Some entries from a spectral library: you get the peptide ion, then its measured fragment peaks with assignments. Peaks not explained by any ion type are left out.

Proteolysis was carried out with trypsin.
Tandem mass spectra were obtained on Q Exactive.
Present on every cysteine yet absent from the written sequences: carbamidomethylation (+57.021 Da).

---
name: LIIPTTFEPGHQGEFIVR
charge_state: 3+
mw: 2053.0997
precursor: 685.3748
x: [171.1130,175.1079,175.1192,181.0974,183.1494,185.0923,195.0879,199.1078,199.1806,203.1026,211.1441,221.1290,227.1756,249.1232,257.1608,274.1872,277.1187,282.1450,292.1402,300.1554,340.2593,360.1552,378.1660,387.2711,420.1989,447.2236,534.3400,570.3010,576.2660,720.4047,848.4637,985.5237,1042.5427,1122.5707,1139.5963,1250.6259,1268.6394,1415.7015,1516.7529,1517.7515]
int: [14,2,12,13,3,3,1,14,100,1,3,7,83,10,1,3,5,21,1,9,2,3,3,2,3,5,5,7,10,12,13,4,5,3,55,1,8,4,2,3]
ann: ["int(PT-CO)","int(TT-CO)","y1","int(PT-H2O)","int(IP-CO)","int(TT-H2O)","int(GH)","int(PT)","a2","int(TT)","int(IP)","int(TF-CO)","b2","int(TF)","y2-NH3","y2","int(FE)","int(PTT-H2O)","int(PGH)","int(PTT)","b3","int(TFE-H2O)","int(TFE)","y3","int(PGHQ)","int(PTTF)","y4","y10 2+","int(PTTFE)","y6","y7","y8","y9","y10-NH3","y10","y11-H2O","y11","y12","y13","y13 13C"]
Confidence: 99%

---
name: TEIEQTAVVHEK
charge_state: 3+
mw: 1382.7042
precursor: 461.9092
x: [101.0715,102.0556,110.0718,129.1026,130.0865,147.1129,203.1029,213.0874,231.0979,258.1451,276.1558,413.2144,512.2836,611.3510,682.3895,783.4360]
int: [35,26,31,100,23,25,71,7,46,9,6,29,17,21,9,9]
ann: ["immonium Q","immonium E","immonium H","y1-H2O","y1-NH3","y1","a2","b2-H2O","b2","y2-H2O","y2","y3","y4","y5","y6","y7"]
Confidence: 99%

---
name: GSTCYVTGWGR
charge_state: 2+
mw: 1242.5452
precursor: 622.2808
x: [117.0661,133.0432,136.0759,145.0609,158.0922,159.0918,175.1192,201.1236,228.0982,232.1405,234.0911,244.0753,262.0856,296.1065,324.1008,406.1410,407.1387,418.2195,425.1476,475.2410,551.1920,576.2892,675.3578,838.4216,998.4521,1099.4995]
int: [4,28,21,12,3,7,23,6,22,41,4,4,18,14,15,3,5,5,6,53,4,100,86,71,33,4]
ann: ["a2","immonium C(cam)","immonium Y","b2","y1-NH3","immonium W","y1","int(VT)","b3-H2O","y2","int(TC-CO)","int(TC-H2O)","int(TC)","int(CY-CO)","int(CY)","b4","int(TCY-H2O)","y3","int(TCY)","y4","b5-H2O","y5","y6","y7","y8","y9"]
Confidence: 99%

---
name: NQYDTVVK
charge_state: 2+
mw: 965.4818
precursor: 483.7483
x: [72.0816,74.0609,84.0452,84.0815,87.0560,88.0400,101.0716,129.1025,130.0866,136.0759,147.1129,226.0825,228.1707,243.1089,246.1813,298.1408,316.1504,345.2497,362.1351,380.1450,446.2975,479.2141,561.3249,724.3880]
int: [66,23,59,65,55,27,43,100,53,35,100,33,6,32,68,6,12,17,6,12,30,6,52,45]
ann: ["immonium V","immonium T","immonium Q-NH3","immonium K-NH3","a1","immonium D","immonium Q","y1-H2O","y1-NH3","immonium Y","y1","b2-NH3","y2-H2O","b2","y2","int(DTV-H2O)","int(DTV)","y3","int(YDT-H2O)","int(YDT)","y4","int(YDTV)","y5","y6"]
Confidence: 99%